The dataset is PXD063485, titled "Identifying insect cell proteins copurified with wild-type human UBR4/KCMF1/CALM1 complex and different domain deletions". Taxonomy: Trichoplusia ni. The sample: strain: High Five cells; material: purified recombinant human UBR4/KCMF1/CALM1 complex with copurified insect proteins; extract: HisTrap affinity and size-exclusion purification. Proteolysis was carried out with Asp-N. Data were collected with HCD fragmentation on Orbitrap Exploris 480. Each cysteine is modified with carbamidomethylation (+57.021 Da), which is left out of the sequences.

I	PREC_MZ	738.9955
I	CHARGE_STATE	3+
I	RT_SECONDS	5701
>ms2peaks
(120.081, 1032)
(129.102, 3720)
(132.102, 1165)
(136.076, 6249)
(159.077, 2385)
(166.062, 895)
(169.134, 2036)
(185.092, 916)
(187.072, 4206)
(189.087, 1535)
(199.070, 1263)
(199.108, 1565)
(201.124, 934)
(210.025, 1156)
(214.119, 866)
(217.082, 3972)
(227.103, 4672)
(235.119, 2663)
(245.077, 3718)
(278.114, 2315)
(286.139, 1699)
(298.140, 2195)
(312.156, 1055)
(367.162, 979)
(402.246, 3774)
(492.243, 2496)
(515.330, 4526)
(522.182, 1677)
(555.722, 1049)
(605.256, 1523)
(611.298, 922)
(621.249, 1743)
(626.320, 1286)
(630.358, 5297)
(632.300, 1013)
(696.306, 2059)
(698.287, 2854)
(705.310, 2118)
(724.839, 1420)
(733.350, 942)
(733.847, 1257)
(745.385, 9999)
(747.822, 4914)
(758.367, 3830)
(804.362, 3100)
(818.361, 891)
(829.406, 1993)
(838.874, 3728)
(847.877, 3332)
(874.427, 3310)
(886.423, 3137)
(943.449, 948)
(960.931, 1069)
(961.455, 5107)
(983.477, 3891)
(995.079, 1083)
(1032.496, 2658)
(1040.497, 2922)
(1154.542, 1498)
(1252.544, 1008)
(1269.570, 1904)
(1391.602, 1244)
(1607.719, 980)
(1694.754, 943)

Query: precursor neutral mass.
Subtract 1.00728 from the m/z and multiply the result by 3: 2213.965 Da.

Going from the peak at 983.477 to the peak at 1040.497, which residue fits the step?
Subtraction gives 57.020, which matches the residue mass of glycine (G) (57.021).

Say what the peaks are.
{"immonium Y": 136.076, "a2": 217.082, "y8": 983.477, "y5": 758.367, "b2": 245.077, "y7": 886.423, "y9": 1040.497, "y8²⁺": 492.243, "y6": 829.406, "y11": 1269.570, "b5": 621.249, "b4": 522.182, "y10": 1154.542, "y13-NH3²⁺": 724.839, "y13²⁺ 13C": 733.847, "y1": 132.102, "int(PVD)": 312.156, "immonium F": 120.081, "y11-NH3": 1252.544, "y13²⁺": 733.350, "y4": 611.298}

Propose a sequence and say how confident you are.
{"DEYNVEPVDNGPGAFRCYL": "99%"}

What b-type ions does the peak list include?
b2, b4 and b5.

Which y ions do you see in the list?
y1, y4, y5, y6, y7, y8, y9, y10, y11 and y13.